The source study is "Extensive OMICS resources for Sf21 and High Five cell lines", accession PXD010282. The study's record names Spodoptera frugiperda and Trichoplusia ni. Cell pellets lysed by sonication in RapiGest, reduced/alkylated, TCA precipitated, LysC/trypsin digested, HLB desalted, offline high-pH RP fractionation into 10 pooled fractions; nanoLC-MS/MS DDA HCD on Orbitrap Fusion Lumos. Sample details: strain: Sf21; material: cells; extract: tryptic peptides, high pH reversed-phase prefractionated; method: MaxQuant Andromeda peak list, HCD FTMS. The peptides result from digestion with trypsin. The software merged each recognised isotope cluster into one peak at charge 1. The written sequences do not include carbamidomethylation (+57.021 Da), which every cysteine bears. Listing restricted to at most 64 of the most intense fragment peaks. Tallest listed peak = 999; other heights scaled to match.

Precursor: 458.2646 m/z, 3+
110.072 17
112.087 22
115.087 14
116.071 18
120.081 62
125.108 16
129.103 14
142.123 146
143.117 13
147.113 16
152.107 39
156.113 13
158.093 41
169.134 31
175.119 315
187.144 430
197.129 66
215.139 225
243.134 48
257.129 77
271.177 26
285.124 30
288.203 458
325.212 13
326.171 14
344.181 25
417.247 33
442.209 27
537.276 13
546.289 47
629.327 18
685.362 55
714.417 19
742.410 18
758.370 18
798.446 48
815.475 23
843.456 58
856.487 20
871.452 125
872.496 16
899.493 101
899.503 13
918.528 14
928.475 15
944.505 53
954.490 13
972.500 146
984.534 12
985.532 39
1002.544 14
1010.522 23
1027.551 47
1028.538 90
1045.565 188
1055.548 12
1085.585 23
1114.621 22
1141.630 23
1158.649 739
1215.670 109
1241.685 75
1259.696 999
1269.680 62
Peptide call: ITLETLREEIR
P(correct): 0.99
Modified residues: none
Molecular formula: C59H105N17O20
Calculated monoisotopic mass: 1371.7722 Da
Precursor error: -0.2 ppm
Residues the ladder does not order: E4-T5, L6-R7
Marked peaks:
175.119,y1 +R
288.203,y2 +I
417.247,y3 +E
546.289,y4 +E
815.475,y6 +LR
1045.565,y8 +ET
1158.649,y9 +L
1259.696,y10 +T
215.139,b2 +IT
1085.585,b9
158.093,y1-17
271.177,y2-17
685.362,y5-17
798.446,y6-17
899.493,y7-17
1027.551,y8-18
1028.538,y8-17
1141.630,y9-17
1241.685,y10-18
197.129,b2-18
187.144,a2
243.134,internal LE
326.171,internal TLE-18
344.181,internal TLE
112.087,imm R-17